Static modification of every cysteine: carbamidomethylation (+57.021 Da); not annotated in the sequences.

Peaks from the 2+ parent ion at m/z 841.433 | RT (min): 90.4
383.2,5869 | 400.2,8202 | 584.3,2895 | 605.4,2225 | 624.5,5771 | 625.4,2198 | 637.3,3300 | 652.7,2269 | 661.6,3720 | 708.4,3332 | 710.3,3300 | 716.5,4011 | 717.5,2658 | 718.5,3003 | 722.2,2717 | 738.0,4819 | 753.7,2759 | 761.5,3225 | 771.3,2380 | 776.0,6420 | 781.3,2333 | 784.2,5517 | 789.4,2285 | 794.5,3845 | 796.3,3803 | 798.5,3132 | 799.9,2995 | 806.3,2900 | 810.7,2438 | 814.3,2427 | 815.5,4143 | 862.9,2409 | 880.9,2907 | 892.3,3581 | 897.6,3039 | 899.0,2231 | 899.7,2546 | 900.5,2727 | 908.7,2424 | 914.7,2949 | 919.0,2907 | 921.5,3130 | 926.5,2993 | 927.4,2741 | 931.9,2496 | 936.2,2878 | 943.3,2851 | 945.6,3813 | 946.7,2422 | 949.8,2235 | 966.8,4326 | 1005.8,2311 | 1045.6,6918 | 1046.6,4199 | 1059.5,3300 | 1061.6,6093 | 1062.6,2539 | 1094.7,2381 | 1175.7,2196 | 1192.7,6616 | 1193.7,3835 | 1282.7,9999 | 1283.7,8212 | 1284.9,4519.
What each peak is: 400.2 y4 | 637.3 b5 | 716.5 y7 | 784.2 y14 2+ | 815.5 y8 | 926.5 y9-H2O | 1045.6 y10 | 1046.6 y10 M+1 | 1094.7 b9 | 1192.7 y11 | 1193.7 y11 M+1 | 1282.7 b11 | 1283.7 b11 M+1
Shortlist:
* DFVKFTEVKGMPGLN [99%]
Mods: none | Explained intensity: 30% | Bond coverage: 7 of 14 | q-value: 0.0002 | Source protein: Ubiquitin-activating enzyme E1 1 (ptr3, O94609) | Residues: 208-222 | Species: Schizosaccharomyces pombe | Precursor neutral mass: 1680.851 Da

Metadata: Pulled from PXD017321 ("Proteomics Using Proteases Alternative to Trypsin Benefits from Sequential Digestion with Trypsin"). Material from Schizosaccharomyces pombe OY26 was analysed. Recorded for this sample: strain: oy26; material: whole cell lysate; extract: in-gel digest with AspN. The proteins underwent Asp-N digestion. Run on LTQ Orbitrap Elite, fragmented with CID. Fragment tolerance: 0.5 m/z.